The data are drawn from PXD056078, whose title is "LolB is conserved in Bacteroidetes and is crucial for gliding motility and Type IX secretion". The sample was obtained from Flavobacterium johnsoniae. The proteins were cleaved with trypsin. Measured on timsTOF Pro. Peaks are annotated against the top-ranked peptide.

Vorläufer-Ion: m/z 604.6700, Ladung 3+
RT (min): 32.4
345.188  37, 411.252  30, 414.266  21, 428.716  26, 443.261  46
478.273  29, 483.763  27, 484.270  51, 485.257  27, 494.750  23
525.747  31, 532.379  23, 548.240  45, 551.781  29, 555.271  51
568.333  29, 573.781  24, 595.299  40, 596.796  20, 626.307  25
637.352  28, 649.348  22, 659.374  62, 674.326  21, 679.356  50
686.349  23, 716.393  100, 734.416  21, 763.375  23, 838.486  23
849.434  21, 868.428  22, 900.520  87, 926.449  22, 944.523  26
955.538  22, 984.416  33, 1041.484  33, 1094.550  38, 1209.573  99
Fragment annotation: 659.374 (y(7)); 716.393 (y(8) +G); 900.520 (y(10) +AL); 443.261 (b(4)); 649.348 (b(13)++); 734.416 (b(15)++ +VA); 483.763 (b(9)-NH3++)
Sequences that fit:
* VKTNVPIC[Carbamidomethyl]ALGGSVATPK 90%
Mods: carbamidomethylation on C8 | Monoisotopic mass: 1810.9975 Da | Mass error: -5.1 ppm | Protein match: Carboxypeptidase Q (SAMN05444388_10457, A0A1M5M5Z8) | Residues: 105-122 | Taxon: Flavobacterium johnsoniae | Observed mass: 1810.988 Da